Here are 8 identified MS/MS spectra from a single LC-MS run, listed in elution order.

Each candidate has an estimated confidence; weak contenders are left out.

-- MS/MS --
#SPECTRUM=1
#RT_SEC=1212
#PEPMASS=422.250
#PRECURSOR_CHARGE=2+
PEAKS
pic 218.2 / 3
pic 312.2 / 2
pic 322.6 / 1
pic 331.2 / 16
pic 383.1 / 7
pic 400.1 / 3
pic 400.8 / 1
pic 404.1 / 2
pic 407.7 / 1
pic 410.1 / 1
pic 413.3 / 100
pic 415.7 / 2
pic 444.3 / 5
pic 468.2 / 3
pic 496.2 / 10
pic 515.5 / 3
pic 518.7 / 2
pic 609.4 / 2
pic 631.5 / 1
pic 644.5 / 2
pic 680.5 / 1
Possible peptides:
#1 QAEAIIAK, 99%
Identified fragments: 218.2: y2, 331.2: y3, 444.3: y4, 515.5: y5, 400.1: b4, 383.1: b4-NH3, 496.2: b5-NH3, 609.4: b6-NH3, 413.3: precursor-H2O++

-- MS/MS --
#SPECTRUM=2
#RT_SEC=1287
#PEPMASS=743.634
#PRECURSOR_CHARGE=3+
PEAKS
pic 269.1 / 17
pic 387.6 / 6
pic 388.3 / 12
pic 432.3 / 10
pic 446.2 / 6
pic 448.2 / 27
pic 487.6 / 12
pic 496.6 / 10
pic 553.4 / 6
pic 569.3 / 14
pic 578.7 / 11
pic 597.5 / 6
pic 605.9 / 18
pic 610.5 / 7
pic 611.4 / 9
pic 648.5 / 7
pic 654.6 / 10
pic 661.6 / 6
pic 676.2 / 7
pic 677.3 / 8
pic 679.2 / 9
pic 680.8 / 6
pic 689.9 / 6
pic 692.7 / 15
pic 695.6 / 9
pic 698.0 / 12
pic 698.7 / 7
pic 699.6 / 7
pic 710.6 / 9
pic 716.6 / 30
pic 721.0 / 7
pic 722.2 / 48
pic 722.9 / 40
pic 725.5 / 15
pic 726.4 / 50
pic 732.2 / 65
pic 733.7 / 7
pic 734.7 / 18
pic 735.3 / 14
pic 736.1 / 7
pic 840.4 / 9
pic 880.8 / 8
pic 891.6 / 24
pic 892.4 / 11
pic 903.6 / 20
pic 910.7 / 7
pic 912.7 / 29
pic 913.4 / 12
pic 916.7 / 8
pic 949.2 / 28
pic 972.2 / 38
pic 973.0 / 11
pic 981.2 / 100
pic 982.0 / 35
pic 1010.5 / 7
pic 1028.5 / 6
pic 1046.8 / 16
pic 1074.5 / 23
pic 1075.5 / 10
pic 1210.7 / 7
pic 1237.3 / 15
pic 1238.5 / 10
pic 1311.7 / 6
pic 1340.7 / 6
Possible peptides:
#1 HMHGFGSHTYSM(ox)YNDSGER, 99%
Identified fragments: 448.2: y4, 677.3: y6, 840.4: y7, 1074.5: y9, 1237.3: y10, 912.7: y16++, 981.2: y17++, 654.6: y17+++, 1046.8: y18++, 698.0: y18+++, 269.1: b2, 496.6: b9++, 578.7: b10++, 695.6: b12++, 891.6: b15++, 388.3: b3-H2O, 487.6: b9-H2O++, 569.3: b10-H2O++, 726.4: a7, 1075.5: y9 iso1, 1238.5: y10 iso1

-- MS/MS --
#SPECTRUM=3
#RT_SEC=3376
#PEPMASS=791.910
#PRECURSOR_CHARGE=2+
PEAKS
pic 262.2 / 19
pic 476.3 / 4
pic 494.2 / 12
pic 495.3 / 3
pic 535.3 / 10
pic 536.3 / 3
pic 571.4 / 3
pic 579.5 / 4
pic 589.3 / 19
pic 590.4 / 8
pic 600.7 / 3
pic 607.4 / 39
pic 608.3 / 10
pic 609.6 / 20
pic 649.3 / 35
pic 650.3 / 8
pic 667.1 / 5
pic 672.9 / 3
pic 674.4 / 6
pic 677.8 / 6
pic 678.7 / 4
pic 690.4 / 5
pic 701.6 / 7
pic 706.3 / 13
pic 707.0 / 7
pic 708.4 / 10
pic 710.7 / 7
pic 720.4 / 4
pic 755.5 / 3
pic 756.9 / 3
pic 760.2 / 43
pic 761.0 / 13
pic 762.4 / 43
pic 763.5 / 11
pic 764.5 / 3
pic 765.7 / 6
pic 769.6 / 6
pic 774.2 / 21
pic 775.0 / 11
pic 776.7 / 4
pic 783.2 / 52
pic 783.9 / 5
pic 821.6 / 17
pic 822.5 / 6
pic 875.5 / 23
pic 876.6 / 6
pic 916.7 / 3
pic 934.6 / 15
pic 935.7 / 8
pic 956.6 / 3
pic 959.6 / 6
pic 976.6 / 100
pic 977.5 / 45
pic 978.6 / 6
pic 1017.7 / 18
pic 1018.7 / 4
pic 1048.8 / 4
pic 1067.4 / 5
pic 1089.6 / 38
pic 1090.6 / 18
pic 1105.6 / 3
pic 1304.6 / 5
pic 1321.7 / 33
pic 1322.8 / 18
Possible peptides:
#1 YSDKITLLNGTDSR, 99%
Identified fragments: 262.2: y2, 535.3: y5, 649.3: y6, 762.4: y7, 875.5: y8, 976.6: y9, 1089.6: y10, 609.6: y11++, 667.1: y12++, 710.7: y13++, 494.2: b4, 607.4: b5, 708.4: b6, 821.6: b7, 934.6: b8, 1105.6: b10, 1321.7: b12, 959.6: y9-NH3, 476.3: b4-H2O, 589.3: b5-H2O, 690.4: b6-H2O, 916.7: b8-H2O, 1304.6: b12-NH3, 579.5: a5, 783.2: precursor-H2O++, 495.3: b4 iso1, 536.3: y5 iso1, 608.3: b5 iso1, 650.3: y6 iso1, 763.5: y7 iso1, 822.5: b7 iso1, 876.6: y8 iso1, 935.7: b8 iso1, 977.5: y9 iso1, 1090.6: y10 iso1, 1322.8: b12 iso1

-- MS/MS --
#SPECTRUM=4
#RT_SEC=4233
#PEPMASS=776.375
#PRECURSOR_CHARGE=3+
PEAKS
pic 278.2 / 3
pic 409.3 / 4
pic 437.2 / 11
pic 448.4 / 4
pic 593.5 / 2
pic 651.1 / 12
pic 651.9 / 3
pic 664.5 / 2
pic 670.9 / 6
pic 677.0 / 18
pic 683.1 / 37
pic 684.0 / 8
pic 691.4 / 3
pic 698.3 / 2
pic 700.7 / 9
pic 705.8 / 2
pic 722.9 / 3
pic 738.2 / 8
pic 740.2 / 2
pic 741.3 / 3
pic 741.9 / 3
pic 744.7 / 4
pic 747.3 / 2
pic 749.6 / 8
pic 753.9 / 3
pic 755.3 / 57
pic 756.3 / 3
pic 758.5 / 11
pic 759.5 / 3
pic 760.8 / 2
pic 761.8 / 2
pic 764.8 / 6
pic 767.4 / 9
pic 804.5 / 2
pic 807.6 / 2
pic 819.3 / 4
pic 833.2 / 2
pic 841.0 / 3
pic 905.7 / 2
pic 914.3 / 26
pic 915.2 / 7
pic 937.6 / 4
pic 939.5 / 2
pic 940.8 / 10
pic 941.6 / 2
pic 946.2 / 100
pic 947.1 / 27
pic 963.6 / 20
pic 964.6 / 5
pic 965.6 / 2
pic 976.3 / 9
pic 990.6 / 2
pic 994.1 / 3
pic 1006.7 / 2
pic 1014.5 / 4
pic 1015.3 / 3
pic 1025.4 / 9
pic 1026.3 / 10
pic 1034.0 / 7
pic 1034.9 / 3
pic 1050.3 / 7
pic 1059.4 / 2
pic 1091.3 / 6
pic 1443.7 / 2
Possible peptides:
#1 DIAHPINSDM(ox)RQEIQDAVMK, 99%
Identified fragments: 278.2: y2, 448.4: y4, 691.4: y6, 804.5: y7, 683.1: y11++, 841.0: y14++, 946.2: y16++, 1014.5: y17++, 677.0: y17+++, 1050.3: y18++, 700.7: y18+++, 738.2: y19+++, 437.2: b4, 963.6: b9, 940.8: b16++, 976.3: b17++, 651.1: b17+++, 1025.4: b18++, 964.6: b9 iso1

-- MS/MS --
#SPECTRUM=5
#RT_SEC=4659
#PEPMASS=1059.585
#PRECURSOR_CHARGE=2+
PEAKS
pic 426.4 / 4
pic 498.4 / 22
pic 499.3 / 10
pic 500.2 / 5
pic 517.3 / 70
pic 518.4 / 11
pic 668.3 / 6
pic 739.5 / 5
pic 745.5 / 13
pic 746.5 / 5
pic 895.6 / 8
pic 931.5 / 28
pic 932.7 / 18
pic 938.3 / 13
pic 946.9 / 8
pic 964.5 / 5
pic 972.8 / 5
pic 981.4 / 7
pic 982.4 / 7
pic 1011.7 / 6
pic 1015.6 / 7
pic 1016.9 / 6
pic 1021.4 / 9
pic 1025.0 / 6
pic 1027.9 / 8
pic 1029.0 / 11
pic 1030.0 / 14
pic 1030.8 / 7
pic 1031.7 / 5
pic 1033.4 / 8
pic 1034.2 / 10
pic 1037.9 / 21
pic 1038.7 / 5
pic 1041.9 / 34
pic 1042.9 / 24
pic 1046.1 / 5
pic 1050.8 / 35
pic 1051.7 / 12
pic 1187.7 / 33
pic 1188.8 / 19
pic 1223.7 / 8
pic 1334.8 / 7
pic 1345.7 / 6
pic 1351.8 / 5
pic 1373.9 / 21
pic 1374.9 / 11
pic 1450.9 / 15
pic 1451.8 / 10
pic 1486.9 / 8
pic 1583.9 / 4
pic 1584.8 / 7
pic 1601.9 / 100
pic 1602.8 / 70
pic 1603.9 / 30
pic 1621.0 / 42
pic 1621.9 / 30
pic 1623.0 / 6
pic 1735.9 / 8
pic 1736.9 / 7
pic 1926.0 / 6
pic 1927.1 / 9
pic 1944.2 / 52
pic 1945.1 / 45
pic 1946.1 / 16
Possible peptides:
#1 IIRDGIVQYEGELDTLKR, 99%
Identified fragments: 517.3: y4, 745.5: y6, 931.5: y8, 1223.7: y10, 1351.8: y11, 1450.9: y12, 1621.0: y14, 1735.9: y15, 946.9: y16++, 498.4: b4, 895.6: b8, 1187.7: b10, 1373.9: b12, 1486.9: b13, 1601.9: b14, 1944.2: b17, 972.8: b17++, 1334.8: y11-NH3, 1583.9: b14-H2O, 1584.8: b14-NH3, 1926.0: b17-H2O, 1927.1: b17-NH3, 739.5: a7, 1030.8: a9, 1345.7: a12, 1050.8: precursor-H2O++, 518.4: y4 iso1, 746.5: y6 iso1, 932.7: y8 iso1, 1188.8: b10 iso1, 1374.9: b12 iso1, 1451.8: y12 iso1, 1602.8: b14 iso1, 1621.9: y14 iso1, 1736.9: y15 iso1, 1945.1: b17 iso1

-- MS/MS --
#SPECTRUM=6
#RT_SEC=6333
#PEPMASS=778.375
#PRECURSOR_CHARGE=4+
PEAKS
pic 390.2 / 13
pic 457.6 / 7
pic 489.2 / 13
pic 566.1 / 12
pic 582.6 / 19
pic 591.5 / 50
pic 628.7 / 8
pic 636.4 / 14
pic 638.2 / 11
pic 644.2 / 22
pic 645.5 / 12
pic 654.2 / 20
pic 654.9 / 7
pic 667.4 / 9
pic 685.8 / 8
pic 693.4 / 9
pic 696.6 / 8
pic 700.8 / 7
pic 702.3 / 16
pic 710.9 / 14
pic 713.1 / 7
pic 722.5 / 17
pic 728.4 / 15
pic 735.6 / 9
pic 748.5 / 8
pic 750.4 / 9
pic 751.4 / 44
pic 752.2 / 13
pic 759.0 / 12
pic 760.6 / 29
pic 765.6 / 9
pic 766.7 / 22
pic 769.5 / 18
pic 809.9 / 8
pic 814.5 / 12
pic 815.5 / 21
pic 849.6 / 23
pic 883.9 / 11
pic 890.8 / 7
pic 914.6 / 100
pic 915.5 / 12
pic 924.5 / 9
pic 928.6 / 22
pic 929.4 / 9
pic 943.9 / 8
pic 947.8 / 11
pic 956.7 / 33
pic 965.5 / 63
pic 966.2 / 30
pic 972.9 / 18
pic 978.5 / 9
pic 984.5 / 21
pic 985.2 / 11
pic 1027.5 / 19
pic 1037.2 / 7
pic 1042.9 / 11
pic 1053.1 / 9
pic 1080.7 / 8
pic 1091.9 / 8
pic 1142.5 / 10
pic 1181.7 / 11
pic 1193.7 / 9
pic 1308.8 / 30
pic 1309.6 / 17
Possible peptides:
#1 SSHIQIFDTTLRDGEQTPGVNFTFDER, 90%
Identified fragments: 667.4: y5, 814.5: y6, 1027.5: y8, 1181.7: y10, 591.5: y10++, 700.8: b12++, 965.5: b17++, 1042.9: b19++, 956.7: b17-H2O++, 566.1: b10++ or y4, 928.6: y7 or b8

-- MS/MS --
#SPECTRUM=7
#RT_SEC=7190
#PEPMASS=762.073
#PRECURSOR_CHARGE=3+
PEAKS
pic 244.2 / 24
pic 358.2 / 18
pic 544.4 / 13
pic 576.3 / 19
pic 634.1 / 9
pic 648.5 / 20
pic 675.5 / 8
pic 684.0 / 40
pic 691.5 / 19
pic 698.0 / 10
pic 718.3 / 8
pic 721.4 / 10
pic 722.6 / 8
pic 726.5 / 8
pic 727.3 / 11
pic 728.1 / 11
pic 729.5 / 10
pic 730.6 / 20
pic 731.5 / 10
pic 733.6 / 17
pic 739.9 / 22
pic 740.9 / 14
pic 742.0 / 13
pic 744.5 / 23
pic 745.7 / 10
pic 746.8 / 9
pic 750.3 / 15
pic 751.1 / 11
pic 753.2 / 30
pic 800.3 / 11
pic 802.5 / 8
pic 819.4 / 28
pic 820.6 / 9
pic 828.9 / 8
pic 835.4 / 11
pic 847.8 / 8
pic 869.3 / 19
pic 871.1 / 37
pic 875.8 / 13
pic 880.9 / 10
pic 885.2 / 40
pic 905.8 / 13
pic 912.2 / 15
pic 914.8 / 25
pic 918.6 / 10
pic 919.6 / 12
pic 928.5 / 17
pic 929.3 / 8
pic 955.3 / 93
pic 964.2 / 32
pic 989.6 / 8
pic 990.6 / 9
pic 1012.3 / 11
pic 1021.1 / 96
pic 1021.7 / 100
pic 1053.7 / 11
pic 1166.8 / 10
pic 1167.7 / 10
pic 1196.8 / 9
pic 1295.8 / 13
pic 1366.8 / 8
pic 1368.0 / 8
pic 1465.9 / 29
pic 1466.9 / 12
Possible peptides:
#1 AAAIDLAGRDVLEAVQM(ox)SVNPK, 90%
Identified fragments: 244.2: y2, 358.2: y3, 544.4: y5, 819.4: y7, 918.6: y8, 989.6: y9, 1053.7: b11, 1166.8: b12, 1295.8: b13, 648.5: b13++, 1366.8: b14, 684.0: b14++, 1465.9: b15, 733.6: b15++, 871.1: b17++, 914.8: b18++, 964.2: b19++, 1021.1: b20++, 955.3: b19-H2O++, 1012.3: b20-H2O++, 691.5: y6 or y19+++, 820.6: y7 iso1, 1368.0: b14 iso1, 1466.9: b15 iso1

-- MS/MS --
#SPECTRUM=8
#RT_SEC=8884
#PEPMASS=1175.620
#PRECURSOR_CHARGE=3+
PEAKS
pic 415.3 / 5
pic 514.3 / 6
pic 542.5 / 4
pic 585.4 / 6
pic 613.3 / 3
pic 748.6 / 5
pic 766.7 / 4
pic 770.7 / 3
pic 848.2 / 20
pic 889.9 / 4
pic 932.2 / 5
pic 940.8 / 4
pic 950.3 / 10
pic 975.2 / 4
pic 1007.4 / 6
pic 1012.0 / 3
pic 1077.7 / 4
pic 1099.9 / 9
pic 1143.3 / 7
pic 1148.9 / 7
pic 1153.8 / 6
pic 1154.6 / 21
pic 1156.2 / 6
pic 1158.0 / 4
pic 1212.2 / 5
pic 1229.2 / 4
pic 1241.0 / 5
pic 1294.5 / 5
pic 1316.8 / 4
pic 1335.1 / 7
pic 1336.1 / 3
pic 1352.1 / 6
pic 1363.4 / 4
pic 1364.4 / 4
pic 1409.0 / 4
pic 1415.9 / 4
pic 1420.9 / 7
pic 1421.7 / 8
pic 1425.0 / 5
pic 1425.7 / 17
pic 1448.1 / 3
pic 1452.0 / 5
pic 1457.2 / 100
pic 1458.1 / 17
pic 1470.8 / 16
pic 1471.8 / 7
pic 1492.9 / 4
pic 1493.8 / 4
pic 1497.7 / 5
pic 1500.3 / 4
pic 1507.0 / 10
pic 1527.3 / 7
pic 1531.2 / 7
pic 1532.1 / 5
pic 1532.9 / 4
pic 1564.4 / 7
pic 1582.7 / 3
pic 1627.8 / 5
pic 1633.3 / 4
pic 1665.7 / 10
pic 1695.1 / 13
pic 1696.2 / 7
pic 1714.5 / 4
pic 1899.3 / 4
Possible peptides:
#1 VPTTDVPLDLYLSVLGM(ox)PGQTAYHGLLDIGQPK, 90%
Identified fragments: 542.5: y5, 1077.7: y10, 1695.1: y16, 848.2: y16++, 950.3: y18++, 1099.9: y21++, 1156.2: y22++, 1457.2: y27++, 514.3: b5, 613.3: b6, 1143.3: b22++, 1665.7: b16-H2O, 1425.7: b27-H2O++, 1696.2: y16 iso1

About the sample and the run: The analysed material came from Staphylococcus aureus subsp. aureus str. Newman. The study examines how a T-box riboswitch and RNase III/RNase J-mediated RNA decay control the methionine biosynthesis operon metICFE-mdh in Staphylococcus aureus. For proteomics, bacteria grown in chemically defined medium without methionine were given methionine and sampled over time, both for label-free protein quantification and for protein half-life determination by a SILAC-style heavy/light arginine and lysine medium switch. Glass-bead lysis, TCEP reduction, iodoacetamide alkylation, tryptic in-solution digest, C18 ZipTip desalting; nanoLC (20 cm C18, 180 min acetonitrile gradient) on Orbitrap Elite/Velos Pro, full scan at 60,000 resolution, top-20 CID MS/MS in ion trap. Recorded for this sample: strain: Newman; material: cells; medium: chemically defined medium without methionine; treatment: methionine addition after methionine deprivation; dose: 10 mM methionine; time: 60 min after methionine addition; method: Orbitrap Elite, label-free. enzyme=trypsin. Fragmented using CID. Low-resolution MS/MS; allow 0.5 m/z on fragment masses.